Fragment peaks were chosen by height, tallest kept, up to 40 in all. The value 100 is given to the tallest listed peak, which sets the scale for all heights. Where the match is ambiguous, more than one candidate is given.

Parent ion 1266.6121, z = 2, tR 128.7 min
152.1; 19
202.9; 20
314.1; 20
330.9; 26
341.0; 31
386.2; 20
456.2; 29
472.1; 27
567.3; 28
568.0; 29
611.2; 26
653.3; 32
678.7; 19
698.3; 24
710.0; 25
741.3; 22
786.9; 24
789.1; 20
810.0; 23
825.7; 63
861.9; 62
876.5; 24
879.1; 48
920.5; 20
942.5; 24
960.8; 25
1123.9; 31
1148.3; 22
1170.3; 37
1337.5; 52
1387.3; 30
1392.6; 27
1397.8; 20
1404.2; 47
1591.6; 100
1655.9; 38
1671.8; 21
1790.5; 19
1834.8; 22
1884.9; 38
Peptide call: SASLLLLDEPTSGLDPAAADDM[Oxidation]ASR
Certainty: 90%
PTMs: oxidation on M22 | Monoisotopic mass: 2531.2061 Da | Error: +1.4 ppm | Backbone bonds with an ion: 7 of 24 | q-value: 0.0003 | Source protein: ABC transporter ATP-binding protein (H16_B2119, Q0JZC3) | Species: Cupriavidus necator
Ion assignments:
- 653.3: y13++
- 341.0: b4-H2O+
- 567.3: b6-H2O+
- 1392.6: y14+
- 472.1: b5+
- 710.0: y6+
- 942.5: b9+
- 786.9: y16-H2O++
- 698.3: b7+
- 1834.8: y18+
- 1397.8: b14+

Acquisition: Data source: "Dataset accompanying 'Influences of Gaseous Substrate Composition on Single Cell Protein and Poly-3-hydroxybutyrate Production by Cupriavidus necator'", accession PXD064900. Source organism: Cupriavidus necator H16. Peptides were generated by digestion with trypsin. The peptides were measured on Orbitrap Fusion Lumos. Fragments were measured at unit resolution, so match them within 0.5 m/z.